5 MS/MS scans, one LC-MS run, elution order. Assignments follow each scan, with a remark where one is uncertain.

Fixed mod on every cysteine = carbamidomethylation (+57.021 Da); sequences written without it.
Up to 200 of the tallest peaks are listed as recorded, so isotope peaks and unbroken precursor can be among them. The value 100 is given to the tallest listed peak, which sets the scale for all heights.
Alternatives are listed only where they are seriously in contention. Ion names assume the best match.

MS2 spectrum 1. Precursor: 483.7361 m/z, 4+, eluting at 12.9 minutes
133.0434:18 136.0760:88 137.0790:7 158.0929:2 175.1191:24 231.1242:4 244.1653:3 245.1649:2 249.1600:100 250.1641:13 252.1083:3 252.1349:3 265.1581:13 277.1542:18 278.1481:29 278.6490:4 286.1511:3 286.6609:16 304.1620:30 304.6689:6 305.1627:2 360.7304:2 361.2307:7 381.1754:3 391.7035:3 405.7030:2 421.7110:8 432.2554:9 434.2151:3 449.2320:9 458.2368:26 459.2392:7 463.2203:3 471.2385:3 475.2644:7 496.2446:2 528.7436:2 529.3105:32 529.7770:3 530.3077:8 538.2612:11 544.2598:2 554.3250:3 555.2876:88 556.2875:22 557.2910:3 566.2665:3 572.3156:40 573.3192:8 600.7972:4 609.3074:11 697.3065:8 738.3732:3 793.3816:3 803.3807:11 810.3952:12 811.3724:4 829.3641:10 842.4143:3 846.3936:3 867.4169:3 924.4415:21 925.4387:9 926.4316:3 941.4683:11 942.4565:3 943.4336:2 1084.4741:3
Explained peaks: 175.12 y(1) +R, 304.16 y(2) +E, 475.26 y(3) +K(+43.01), 572.32 y(4) +P, 286.66 y(4)²⁺, 846.39 y(7) +GGC, 277.15 b(2) +YI, 463.22 b(4) +AD, 842.41 b(7) +KHN, 421.71 b(7)²⁺, 600.80 b(11)²⁺, 158.09 y(1)-NH3, 286.15 y(2)-H2O, 458.24 y(3)-NH3, 555.29 y(4)-NH3, 278.15 y(4)-NH3²⁺, 829.36 y(7)-NH3, 941.47 y(8)-H2O, 942.46 y(8)-NH3, 471.24 y(8)-H2O²⁺, 249.16 a(2), 252.11 internal HN, 133.04 immonium C(cam), 136.08 immonium Y, 137.08 immonium Y+i, 250.16 a(2)+i, 278.65 y(4)-NH3²⁺+i, 305.16 y(2)+i, 459.24 y(3)-NH3+i, 556.29 y(4)-NH3+i, 557.29 y(4)-NH3+2i, 573.32 y(4)+i
First choice: YIADKHNMLGGCPK(+43.01)ER, probability 90%
Molecular formula: C81H130N26O25S2; Calculated monoisotopic mass: 1930.9142 Da; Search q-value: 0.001

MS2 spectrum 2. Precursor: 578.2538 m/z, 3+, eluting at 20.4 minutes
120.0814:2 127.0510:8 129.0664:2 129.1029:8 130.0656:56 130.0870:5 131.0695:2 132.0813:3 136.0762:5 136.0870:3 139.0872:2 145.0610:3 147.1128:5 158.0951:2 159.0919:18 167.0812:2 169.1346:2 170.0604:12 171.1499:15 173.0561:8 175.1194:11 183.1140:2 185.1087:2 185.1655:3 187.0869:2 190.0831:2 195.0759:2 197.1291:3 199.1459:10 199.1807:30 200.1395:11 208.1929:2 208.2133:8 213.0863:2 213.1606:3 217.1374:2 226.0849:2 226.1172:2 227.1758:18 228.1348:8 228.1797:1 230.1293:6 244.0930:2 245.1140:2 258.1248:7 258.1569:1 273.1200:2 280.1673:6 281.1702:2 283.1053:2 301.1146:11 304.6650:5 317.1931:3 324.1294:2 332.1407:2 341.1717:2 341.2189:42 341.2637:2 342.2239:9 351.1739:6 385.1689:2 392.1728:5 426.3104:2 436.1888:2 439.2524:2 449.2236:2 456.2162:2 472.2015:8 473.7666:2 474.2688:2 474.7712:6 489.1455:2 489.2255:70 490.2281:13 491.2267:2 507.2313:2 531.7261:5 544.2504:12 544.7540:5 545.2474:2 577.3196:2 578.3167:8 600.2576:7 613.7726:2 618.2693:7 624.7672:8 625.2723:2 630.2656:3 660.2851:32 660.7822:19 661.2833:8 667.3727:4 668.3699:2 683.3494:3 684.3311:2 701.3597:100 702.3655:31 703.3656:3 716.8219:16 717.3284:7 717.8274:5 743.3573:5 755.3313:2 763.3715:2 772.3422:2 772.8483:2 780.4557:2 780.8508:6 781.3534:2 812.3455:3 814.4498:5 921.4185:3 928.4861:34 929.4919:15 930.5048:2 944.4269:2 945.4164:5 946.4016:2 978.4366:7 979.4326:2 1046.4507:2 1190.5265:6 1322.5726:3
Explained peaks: 175.12 y(1) +R, 392.17 y(3) +GC, 489.23 y(4) +P, 245.11 y(4)²⁺, 618.27 y(5) +E, 755.33 y(6) +H, 812.35 y(7) +G, 531.73 y(9)²⁺ +VE(+21.98), 624.77 y(10)²⁺ +W, 660.29 y(11)²⁺ +A, 716.82 y(12)²⁺ +I, 780.85 y(13)²⁺ +Q, 173.06 b(2) +GD, 301.11 b(3) +Q, 921.42 b(8), 978.44 b(9) +G, 158.10 y(1)-NH3, 472.20 y(4)-NH3, 600.26 y(5)-H2O, 772.34 y(13)-NH3²⁺, 283.11 b(3)-H2O, 613.77 b(11)-H2O²⁺, 145.06 a(2), 273.12 a(3), 324.13 internal GHE, 159.09 immonium W, 490.23 y(4)+i, 491.23 y(4)+2i, 625.27 y(10)²⁺+i, 660.78 y(11)²⁺+i, 661.28 y(11)²⁺+2i, 717.33 y(12)²⁺+i, 717.83 y(12)²⁺+2i, 772.85 y(13)-NH3²⁺+i, 781.35 y(13)²⁺+i, 979.43 b(9)+i
First choice: GDQIAWVEGHEPGCR, carrying a sodium ion in place of a proton (+21.982 Da) at an undetermined site, probability 90%

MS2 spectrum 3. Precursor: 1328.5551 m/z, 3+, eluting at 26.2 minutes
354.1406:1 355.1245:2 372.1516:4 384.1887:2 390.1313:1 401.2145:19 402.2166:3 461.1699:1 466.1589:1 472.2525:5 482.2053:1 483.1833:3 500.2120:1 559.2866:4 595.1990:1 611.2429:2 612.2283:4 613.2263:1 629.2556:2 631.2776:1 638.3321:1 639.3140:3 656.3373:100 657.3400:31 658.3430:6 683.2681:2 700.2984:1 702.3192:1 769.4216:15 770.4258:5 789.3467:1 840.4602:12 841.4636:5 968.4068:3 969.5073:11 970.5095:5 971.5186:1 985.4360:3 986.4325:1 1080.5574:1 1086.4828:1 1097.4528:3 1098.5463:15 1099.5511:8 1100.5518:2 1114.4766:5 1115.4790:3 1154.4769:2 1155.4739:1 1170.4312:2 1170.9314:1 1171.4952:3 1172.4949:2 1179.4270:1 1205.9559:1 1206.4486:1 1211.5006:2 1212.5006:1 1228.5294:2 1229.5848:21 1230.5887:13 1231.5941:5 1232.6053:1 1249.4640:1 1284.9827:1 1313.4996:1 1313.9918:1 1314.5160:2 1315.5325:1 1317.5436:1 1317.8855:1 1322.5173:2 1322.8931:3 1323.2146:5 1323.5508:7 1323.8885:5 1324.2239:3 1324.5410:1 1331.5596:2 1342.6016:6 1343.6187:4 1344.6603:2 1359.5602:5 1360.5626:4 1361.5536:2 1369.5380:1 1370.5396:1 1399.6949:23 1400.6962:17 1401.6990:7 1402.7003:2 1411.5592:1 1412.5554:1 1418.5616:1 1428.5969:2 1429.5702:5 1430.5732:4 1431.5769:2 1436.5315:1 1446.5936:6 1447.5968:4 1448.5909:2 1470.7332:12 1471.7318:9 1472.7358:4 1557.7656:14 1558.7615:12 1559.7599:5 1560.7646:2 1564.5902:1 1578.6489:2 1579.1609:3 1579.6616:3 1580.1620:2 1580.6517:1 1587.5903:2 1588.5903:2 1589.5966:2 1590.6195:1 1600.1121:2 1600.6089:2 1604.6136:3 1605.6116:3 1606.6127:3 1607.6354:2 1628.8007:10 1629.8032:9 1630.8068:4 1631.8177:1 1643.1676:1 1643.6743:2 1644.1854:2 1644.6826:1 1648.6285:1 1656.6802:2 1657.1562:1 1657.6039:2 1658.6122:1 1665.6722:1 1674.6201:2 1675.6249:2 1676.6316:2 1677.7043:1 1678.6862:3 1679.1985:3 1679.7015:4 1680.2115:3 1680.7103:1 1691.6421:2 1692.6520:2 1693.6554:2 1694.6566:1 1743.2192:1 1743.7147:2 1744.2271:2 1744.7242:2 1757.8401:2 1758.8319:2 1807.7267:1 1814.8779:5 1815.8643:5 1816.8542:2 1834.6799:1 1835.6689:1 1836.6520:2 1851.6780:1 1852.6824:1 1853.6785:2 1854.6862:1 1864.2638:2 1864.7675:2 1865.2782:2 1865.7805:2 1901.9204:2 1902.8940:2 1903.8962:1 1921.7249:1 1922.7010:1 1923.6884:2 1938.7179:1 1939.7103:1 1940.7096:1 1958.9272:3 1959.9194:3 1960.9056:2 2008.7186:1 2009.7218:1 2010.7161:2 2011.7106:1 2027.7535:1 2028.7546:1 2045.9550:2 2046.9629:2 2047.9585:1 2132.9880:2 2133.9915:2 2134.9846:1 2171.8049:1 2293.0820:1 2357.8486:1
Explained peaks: 401.21 y(3) +PER, 472.25 y(4) +A, 559.29 y(5) +S, 656.34 y(6) +P, 769.42 y(7) +L, 840.46 y(8) +A, 969.51 y(9) +E, 1098.55 y(10) +E, 1229.58 y(11) +M, 1399.69 y(13) +GL, 1470.73 y(14) +A, 1557.77 y(15) +S, 1628.80 y(16) +A, 1757.84 y(17) +E, 1814.88 y(18) +G, 1901.92 y(19) +S, 1958.93 y(20) +G, 2045.96 y(21) +S, 2132.99 y(22) +S, 372.15 b(3) +QEN, 500.21 b(4) +Q, 629.26 b(5) +E, 700.30 b(6) +A, 985.44 b(8) +ER, 1114.48 b(9) +E, 1171.50 b(10) +G, 1228.53 b(11) +G, 1604.61 b(14) +M(+15.99)S(-18.01)C, 1691.64 b(15) +S, 1851.68 b(16) +C, 1938.72 b(17) +S, 384.19 y(3)-NH3, 638.33 y(6)-H2O, 639.31 y(6)-NH3, 354.14 b(3)-H2O, 355.12 b(3)-NH3, 482.21 b(4)-H2O, 483.18 b(4)-NH3, 611.24 b(5)-H2O, 612.23 b(5)-NH3, 683.27 b(6)-NH3, 968.41 b(8)-NH3, 1097.45 b(9)-NH3, 1154.48 b(10)-NH3, 1211.50 b(11)-NH3, 1587.59 b(14)-NH3, 1674.62 b(15)-NH3, 2008.72 b(18)-NH3, 1369.54 b(27)-NH3²⁺, 1086.48 a(9), 1322.89 prec-NH3³⁺, 390.13 internal MEE, 461.17 internal MEEA, 402.22 y(3)+i, 613.23 b(5)-NH3+i, 657.34 y(6)+i, 658.34 y(6)+2i, 770.43 y(7)+i, 841.46 y(8)+i, 970.51 y(9)+i, 971.52 y(9)+2i, 986.43 b(8)+i, 1099.55 y(10)+i, 1100.55 y(10)+2i, 1115.48 b(9)+i, 1155.47 b(10)-NH3+i, 1172.49 b(10)+i, 1212.50 b(11)-NH3+i, 1230.59 y(11)+i, 1231.59 y(11)+2i, 1232.61 y(11)+3i, 1400.70 y(13)+i, 1401.70 y(13)+2i, 1402.70 y(13)+3i, 1471.73 y(14)+i, 1472.74 y(14)+2i, 1558.76 y(15)+i, 1559.76 y(15)+2i, 1560.76 y(15)+3i, 1588.59 b(14)-NH3+i, 1589.60 b(14)-NH3+2i, 1605.61 b(14)+i, 1606.61 b(14)+2i, 1629.80 y(16)+i, 1630.81 y(16)+2i, 1631.82 y(16)+3i, 1675.62 b(15)-NH3+i, 1676.63 b(15)-NH3+2i, 1692.65 b(15)+i, 1693.66 b(15)+2i, 1694.66 b(15)+3i, 1758.83 y(17)+i, 1852.68 b(16)+i, 1853.68 b(16)+2i, 1854.69 b(16)+3i, 1939.71 b(17)+i, 1940.71 b(17)+2i, 1959.92 y(20)+i, 2009.72 b(18)-NH3+i, 2010.72 b(18)-NH3+2i, 2011.71 b(18)-NH3+3i, 2046.96 y(21)+i, 2047.96 y(21)+2i, 2133.99 y(22)+i, 2134.98 y(22)+2i
First choice: QENQEAEREGGM(+15.99)S(-18.01)CSCSSGSGEASAGLMEEALPSAPER, probability 75%; or QENQEAEREGGM(+15.99)SCS(-18.01)CSSGSGEASAGLMEEALPSAPER, probability 10%
Same sequence; the site is what is uncertain.

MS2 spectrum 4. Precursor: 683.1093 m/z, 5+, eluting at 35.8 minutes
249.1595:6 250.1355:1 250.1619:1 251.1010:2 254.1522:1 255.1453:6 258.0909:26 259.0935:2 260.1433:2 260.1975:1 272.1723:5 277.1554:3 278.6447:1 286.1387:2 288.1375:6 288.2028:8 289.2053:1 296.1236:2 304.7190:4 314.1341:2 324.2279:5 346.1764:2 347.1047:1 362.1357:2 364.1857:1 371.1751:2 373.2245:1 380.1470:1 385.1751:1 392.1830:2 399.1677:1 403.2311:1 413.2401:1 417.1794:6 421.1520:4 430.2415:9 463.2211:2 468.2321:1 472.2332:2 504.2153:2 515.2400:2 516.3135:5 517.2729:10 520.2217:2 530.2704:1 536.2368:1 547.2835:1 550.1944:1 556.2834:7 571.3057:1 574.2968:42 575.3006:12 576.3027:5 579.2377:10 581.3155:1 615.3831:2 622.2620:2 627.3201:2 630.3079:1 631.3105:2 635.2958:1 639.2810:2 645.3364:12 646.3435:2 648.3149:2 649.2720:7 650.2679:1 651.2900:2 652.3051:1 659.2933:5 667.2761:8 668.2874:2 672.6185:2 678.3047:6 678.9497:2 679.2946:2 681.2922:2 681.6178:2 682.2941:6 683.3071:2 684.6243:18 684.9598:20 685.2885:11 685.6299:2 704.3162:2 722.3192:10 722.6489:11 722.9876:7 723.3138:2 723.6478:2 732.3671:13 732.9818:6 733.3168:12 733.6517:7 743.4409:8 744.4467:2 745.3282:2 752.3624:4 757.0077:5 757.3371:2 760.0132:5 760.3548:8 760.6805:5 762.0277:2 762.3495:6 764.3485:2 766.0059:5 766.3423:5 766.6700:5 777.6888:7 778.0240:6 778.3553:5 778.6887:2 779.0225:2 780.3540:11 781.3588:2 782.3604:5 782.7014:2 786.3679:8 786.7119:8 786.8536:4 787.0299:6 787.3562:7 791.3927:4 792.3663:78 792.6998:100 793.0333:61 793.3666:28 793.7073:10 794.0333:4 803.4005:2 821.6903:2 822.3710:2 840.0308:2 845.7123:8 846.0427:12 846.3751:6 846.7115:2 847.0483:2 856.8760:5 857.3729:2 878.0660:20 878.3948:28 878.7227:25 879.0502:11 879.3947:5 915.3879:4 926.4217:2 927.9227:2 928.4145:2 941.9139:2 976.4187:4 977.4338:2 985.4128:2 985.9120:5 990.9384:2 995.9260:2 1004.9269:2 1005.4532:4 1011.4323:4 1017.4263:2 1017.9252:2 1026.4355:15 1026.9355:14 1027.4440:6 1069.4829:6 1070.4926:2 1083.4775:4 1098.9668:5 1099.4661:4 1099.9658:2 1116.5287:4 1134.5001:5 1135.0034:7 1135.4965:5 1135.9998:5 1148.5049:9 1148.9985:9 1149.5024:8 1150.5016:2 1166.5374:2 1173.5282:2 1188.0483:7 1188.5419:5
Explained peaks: no assignments
First choice: none found

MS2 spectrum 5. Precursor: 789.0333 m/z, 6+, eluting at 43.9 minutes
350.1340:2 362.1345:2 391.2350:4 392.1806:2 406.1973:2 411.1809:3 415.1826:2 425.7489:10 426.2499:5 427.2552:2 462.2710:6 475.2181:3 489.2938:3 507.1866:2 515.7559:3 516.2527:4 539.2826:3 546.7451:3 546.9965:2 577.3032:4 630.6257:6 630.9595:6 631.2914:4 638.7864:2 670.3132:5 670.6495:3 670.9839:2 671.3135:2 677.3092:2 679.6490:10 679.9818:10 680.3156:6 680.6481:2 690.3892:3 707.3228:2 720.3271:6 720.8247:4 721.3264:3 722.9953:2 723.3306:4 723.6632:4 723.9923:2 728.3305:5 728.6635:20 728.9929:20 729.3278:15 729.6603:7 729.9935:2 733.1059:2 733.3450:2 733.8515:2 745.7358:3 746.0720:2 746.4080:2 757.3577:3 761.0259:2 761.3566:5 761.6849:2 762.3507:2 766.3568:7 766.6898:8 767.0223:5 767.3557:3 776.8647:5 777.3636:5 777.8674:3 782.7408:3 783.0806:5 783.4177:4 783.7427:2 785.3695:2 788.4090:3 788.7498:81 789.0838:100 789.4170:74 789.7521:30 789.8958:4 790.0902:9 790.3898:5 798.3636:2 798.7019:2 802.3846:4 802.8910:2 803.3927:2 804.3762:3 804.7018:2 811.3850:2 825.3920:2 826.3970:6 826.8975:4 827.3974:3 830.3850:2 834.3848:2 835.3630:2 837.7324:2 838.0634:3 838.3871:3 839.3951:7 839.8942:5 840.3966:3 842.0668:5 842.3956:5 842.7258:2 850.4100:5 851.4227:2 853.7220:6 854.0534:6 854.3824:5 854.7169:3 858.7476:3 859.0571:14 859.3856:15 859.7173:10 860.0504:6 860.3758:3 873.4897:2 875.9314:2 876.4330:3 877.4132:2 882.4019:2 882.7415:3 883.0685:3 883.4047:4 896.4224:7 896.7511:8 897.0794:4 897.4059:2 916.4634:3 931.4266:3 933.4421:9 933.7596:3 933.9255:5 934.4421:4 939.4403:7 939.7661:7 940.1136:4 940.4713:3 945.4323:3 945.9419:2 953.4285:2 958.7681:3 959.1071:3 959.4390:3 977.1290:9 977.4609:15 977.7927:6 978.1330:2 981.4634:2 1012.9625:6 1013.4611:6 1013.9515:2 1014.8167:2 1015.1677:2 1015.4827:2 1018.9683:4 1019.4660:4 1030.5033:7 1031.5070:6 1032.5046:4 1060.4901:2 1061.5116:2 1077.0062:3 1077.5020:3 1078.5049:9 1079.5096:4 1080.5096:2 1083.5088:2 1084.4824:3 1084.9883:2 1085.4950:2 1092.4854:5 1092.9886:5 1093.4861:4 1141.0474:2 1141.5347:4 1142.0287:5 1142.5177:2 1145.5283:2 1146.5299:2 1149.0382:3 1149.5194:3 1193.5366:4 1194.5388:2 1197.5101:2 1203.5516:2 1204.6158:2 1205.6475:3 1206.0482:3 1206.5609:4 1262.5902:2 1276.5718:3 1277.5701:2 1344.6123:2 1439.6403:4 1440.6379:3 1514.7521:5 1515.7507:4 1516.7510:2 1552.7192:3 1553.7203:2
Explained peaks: no assignments
First choice: unidentified

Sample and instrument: Species: Homo sapiens. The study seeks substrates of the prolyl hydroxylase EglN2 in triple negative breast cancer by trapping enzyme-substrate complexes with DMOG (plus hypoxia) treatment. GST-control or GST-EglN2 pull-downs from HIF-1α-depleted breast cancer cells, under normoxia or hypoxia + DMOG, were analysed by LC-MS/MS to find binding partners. GST pull-down from cell lysates; proteins reduced, alkylated and trypsin-digested overnight; peptides desalted and analysed by nanoLC-MS/MS on Easy nLC 1000 coupled to Q Exactive HF. Conditions of this sample: material: cell lysate GST pull-down; extract: GST affinity purification, tryptic peptides. Protein digestion was performed with trypsin. Peptides were fragmented with HCD.